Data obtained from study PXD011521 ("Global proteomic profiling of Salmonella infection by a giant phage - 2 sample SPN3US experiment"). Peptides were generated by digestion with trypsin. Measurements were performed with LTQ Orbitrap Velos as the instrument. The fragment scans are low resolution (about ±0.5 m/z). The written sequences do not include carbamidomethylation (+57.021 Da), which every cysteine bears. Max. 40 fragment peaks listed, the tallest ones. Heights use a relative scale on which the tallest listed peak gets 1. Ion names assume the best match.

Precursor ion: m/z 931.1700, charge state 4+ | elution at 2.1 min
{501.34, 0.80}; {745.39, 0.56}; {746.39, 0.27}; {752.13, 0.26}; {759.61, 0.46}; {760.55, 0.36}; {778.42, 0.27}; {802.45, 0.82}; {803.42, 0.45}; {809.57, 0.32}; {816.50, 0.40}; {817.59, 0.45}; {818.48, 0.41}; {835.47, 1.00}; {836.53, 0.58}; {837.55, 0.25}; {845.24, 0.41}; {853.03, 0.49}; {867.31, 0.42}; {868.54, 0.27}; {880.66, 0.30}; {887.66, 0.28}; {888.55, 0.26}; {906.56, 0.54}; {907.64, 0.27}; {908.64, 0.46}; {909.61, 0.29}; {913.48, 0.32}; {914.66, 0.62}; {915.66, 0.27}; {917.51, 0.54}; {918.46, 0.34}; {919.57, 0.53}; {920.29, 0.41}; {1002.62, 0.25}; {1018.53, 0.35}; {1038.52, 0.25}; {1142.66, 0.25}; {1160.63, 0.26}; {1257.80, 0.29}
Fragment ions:
778.42,y7
835.47,y8
836.53,y8 13C
887.66,y17++
906.56,y9
907.64,y9 13C
1038.52,b9
Sequence: YDANNIYLATTYSETLNMTTFGEDSAGDAFIANK
Reliability: speculative
Other candidates: YDANNIYLATTYSETLNM(+15.99)TTFGEDAAGDAFIANK, speculative
More than one sequence is compatible with the scan.
Observed mass: 3720.651 Da